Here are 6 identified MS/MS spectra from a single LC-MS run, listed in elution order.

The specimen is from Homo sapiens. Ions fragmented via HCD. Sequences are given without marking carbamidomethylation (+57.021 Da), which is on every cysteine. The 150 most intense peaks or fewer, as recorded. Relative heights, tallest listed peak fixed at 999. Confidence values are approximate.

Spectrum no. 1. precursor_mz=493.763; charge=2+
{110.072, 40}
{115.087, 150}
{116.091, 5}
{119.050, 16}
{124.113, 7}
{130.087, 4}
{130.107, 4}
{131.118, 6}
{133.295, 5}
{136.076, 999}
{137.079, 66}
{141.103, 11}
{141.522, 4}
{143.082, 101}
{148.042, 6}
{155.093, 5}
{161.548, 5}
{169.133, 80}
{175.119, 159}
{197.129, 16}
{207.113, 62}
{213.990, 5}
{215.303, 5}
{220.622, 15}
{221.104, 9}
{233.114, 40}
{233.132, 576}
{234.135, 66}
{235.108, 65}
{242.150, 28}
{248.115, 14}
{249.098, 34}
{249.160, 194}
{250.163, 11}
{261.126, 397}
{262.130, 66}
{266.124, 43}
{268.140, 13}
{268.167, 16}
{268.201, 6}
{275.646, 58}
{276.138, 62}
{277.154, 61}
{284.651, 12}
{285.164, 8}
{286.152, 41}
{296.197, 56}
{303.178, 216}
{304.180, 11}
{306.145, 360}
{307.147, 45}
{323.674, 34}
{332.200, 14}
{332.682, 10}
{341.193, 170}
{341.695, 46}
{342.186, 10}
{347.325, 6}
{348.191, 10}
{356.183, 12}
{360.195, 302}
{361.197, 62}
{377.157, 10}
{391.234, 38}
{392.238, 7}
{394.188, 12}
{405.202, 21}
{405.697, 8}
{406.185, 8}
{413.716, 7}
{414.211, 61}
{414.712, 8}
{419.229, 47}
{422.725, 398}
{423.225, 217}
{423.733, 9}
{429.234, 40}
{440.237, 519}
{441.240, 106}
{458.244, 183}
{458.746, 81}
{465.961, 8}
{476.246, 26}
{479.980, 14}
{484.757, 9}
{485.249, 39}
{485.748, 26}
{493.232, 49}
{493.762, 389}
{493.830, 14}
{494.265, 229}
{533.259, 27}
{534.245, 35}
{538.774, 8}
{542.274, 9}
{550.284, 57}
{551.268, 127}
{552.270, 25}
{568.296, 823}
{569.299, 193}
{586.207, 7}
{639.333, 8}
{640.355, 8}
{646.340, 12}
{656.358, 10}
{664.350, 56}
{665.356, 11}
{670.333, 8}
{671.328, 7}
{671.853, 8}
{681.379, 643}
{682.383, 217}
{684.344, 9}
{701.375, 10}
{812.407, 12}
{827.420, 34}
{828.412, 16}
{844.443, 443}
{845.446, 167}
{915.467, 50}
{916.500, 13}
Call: AAYLQHQR
Estimated probability: 0.99
Molecular formula: C43H67N15O12
Calculated mass: 985.5094 Da
Explained peaks:
110.072: immonium H
115.087: a2+
116.091: a2+ iso1
136.076: immonium Y
137.079: immonium Y iso1
143.082: b2+
175.119: y1+
207.113: AY-CO internal
235.108: AY internal
242.150: LQ internal
249.160: YL-CO internal
250.163: YL-CO internal iso1
266.124: QH internal
276.138: y4-NH3++
277.154: YL internal
284.651: y4++
286.152: y2-NH3+
303.178: y2+
304.180: y2+ iso1
306.145: b3+
307.147: b3+ iso1
332.682: y5-NH3++
341.193: y5++
341.695: y5++ iso1
348.191: AYL internal
391.234: a4+
392.238: a4+ iso1
414.211: y6-NH3++
414.712: y6-NH3++ iso1
419.229: b4+
422.725: y6++
423.225: y6++ iso1
440.237: y3+
441.240: y3+ iso1
458.244: y7++
458.746: y7++ iso1
484.757: prec-H2O++
485.249: prec-NH3++
485.748: prec-NH3++ iso1
493.762: prec++
494.265: prec++ iso1
542.274: YLQH internal
550.284: y4-H2O+
551.268: y4-NH3+
552.270: y4-NH3+ iso1
568.296: y4+
569.299: y4+ iso1
664.350: y5-NH3+
665.356: y5-NH3+ iso1
681.379: y5+
682.383: y5+ iso1
684.344: b6+
812.407: b7+
827.420: y6-NH3+
844.443: y6+
845.446: y6+ iso1

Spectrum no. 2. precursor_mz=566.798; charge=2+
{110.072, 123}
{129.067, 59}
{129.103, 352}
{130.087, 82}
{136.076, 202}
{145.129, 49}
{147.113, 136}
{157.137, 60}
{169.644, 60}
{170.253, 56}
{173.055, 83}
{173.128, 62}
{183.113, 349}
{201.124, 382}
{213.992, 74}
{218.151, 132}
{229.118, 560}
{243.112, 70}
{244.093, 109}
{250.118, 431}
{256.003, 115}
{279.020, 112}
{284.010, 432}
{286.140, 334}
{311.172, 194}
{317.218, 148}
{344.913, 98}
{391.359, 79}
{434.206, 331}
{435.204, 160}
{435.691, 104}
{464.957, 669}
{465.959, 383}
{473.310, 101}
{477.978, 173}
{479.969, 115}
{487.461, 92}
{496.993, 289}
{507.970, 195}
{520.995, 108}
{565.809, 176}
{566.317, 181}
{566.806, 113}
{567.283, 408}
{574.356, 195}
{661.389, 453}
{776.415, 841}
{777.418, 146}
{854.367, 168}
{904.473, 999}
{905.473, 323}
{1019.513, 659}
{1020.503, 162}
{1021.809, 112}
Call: LDGADSTGVVAK
Estimated probability: 0.99
Molecular formula: C47H81N13O19
Calculated mass: 1131.5772 Da
Explained peaks:
129.067: GA internal
129.103: y1-H2O+
130.087: y1-NH3+
147.113: y1+
173.055: DG internal
201.124: a2+
218.151: y2+
229.118: b2+
244.093: DGA internal
286.140: b3+
317.218: y3+
473.310: y5+
574.356: y6+
661.389: y7+
776.415: y8+
777.418: y8+ iso1
904.473: y10+
905.473: y10+ iso1
1019.513: y11+

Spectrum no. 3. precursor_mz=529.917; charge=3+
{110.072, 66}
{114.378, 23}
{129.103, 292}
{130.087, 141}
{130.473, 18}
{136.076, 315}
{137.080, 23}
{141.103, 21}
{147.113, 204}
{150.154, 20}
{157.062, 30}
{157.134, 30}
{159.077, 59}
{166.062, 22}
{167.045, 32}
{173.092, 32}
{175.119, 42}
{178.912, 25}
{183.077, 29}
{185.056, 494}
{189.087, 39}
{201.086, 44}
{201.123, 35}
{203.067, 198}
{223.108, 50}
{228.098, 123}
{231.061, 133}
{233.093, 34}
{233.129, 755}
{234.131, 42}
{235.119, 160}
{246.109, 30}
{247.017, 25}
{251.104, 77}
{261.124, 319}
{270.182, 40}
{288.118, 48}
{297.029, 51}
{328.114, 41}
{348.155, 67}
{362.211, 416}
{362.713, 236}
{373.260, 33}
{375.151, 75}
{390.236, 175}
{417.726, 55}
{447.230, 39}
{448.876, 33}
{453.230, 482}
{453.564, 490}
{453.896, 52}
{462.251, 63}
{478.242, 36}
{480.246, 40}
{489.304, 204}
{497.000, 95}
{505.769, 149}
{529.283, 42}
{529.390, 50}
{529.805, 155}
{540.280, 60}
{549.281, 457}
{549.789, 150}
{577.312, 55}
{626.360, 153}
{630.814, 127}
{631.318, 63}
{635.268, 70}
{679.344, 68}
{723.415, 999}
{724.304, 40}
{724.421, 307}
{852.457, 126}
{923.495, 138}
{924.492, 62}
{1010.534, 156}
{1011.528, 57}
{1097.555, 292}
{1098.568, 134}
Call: DDPYSSAEPHVSGVK
Estimated probability: 0.99
Molecular formula: C68H102N18O26
Calculated mass: 1586.7213 Da
Explained peaks:
110.072: immonium H
129.103: y1-H2O+
130.087: y1-NH3+
136.076: immonium Y
137.080: immonium Y iso1
147.113: y1+
159.077: SA internal
173.092: AE-CO internal
183.077: AE-H2O internal
201.086: AE internal
203.067: a2+
223.108: YS-CO internal
228.098: SSA-H2O internal
231.061: b2+
233.093: YS-H2O internal
233.129: PY-CO internal
234.131: PY-CO internal iso1
235.119: PH internal
246.109: SSA internal
251.104: YS internal
261.124: PY internal
288.118: SAE internal
328.114: b3+
348.155: PYS internal
362.211: y7++
362.713: y7++ iso1
375.151: SSAE internal
390.236: y4+
417.726: y8-H2O++
453.230: y13+++
453.564: y13+++ iso1
453.896: y13+++ iso2
462.251: y9++
478.242: PHVSG internal
489.304: y5+
505.769: y10++
540.280: y11-H2O++
549.281: y11++
577.312: PHVSGV internal
626.360: y6+
630.814: y12++
631.318: y12++ iso1
635.268: PYSSAE internal
679.344: y13++
723.415: y7+
724.421: y7+ iso1
852.457: y8+
923.495: y9+
924.492: y9+ iso1
1010.534: y10+
1011.528: y10+ iso1
1097.555: y11+

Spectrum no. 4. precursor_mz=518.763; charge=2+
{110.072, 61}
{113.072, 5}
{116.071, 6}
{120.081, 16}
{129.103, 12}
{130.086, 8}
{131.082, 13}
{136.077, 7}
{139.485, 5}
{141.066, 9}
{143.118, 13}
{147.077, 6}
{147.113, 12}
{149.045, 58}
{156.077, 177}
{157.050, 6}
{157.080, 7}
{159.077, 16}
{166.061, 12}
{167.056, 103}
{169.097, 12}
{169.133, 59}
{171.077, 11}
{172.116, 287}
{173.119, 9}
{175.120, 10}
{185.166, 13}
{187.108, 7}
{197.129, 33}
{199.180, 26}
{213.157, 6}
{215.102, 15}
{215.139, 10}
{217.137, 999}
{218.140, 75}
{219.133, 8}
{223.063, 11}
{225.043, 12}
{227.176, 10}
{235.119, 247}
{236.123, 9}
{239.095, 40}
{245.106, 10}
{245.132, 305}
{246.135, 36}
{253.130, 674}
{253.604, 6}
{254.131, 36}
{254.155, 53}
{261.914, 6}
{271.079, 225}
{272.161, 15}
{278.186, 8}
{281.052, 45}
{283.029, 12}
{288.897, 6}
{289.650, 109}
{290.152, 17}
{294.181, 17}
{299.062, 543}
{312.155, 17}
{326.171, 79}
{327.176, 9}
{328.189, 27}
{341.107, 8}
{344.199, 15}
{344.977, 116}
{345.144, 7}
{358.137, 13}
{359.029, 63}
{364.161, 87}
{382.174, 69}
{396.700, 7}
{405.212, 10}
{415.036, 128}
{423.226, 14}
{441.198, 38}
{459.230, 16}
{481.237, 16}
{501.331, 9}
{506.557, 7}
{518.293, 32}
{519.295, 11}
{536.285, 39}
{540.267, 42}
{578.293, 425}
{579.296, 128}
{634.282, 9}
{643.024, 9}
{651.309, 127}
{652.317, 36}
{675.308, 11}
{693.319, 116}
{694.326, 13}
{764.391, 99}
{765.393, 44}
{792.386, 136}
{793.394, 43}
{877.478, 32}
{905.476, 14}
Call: MIVDPVEPH
Estimated probability: 0.99
Molecular formula: C46H73N11O14S
Calculated mass: 1035.5059 Da
Explained peaks:
110.072: immonium H
156.077: y1+
157.080: y1+ iso1
169.133: PV-CO internal
187.108: VD-CO internal
197.129: PV internal
215.102: VD internal
217.137: a2+
218.140: a2+ iso1
235.119: y2-H2O+
236.123: y2-H2O+ iso1
245.132: b2+
246.135: b2+ iso1
253.130: y2+
254.131: y2+ iso1
289.650: y5++
290.152: y5++ iso1
312.155: VDP internal
326.171: PVE internal
327.176: PVE internal iso1
328.189: IVD internal
344.199: b3+
364.161: y3-H2O+
382.174: y3+
396.700: y7++
423.226: PVEP internal
441.198: DPVE internal
459.230: b4+
481.237: y4+
578.293: y5+
579.296: y5+ iso1
675.308: y6-H2O+
693.319: y6+
694.326: y6+ iso1
792.386: y7+
793.394: y7+ iso1
905.476: y8+

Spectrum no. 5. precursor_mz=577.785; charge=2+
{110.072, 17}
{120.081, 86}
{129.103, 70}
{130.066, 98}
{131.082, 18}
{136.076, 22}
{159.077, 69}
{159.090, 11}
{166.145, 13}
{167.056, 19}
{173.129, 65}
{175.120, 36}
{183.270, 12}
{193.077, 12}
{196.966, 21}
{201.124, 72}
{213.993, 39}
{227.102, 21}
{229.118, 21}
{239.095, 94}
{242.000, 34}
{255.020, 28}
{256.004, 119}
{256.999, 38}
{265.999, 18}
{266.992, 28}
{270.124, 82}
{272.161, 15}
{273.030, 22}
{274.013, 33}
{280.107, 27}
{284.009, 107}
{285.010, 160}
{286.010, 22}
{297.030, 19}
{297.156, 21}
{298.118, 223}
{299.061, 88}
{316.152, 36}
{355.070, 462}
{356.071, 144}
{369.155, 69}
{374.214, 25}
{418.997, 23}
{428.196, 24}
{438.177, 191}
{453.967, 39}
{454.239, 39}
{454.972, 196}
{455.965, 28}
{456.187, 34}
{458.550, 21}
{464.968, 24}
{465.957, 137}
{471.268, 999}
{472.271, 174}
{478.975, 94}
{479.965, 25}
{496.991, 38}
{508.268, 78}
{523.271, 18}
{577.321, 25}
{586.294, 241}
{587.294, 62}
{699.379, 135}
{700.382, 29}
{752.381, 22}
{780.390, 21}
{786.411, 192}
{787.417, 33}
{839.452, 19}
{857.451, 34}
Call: (pyro)-QWASLDPAQR
Estimated probability: 0.99
Molecular formula: C51H75N15O16
Calculated mass: 1153.5516 Da
Explained peaks:
131.082: AS-CO internal
159.077: AS internal
159.090: immonium W
173.129: SL-CO internal
175.120: y1+
201.124: SL internal
229.118: LD internal
270.124: a2+
272.161: ASL internal
280.107: b2-H2O+
297.156: PAQ internal
298.118: b2+
316.152: SLD internal
369.155: b3+
374.214: y3+
428.196: a4+
438.177: b4-H2O+
454.239: y4-NH3+
456.187: b4+
471.268: y4+
472.271: y4+ iso1
586.294: y5+
587.294: y5+ iso1
699.379: y6+
700.382: y6+ iso1
786.411: y7+
787.417: y7+ iso1
857.451: y8+

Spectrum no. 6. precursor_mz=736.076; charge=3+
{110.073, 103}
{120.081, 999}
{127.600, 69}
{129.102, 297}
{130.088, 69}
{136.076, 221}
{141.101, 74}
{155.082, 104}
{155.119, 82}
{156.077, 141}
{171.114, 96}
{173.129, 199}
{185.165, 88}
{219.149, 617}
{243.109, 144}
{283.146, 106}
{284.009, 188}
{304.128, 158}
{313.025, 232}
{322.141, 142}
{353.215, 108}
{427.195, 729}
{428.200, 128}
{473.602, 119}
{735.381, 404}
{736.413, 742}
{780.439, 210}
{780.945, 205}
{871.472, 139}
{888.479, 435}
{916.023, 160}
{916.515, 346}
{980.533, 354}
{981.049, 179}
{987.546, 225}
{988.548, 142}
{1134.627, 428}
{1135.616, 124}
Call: VFQ(deam)GLTPTVKPSPVILTPSSH
Estimated probability: 0.90
Molecular formula: C102H164N24O30
Calculated mass: 2205.2045 Da
Explained peaks:
110.073: immonium H
120.081: immonium F
156.077: y1+
171.114: GL internal
219.149: a2+
243.109: y2+
427.195: y4+
428.200: y4+ iso1
780.439: y15++
780.945: y15++ iso1
916.023: y18++
980.533: y19++
1134.627: y11+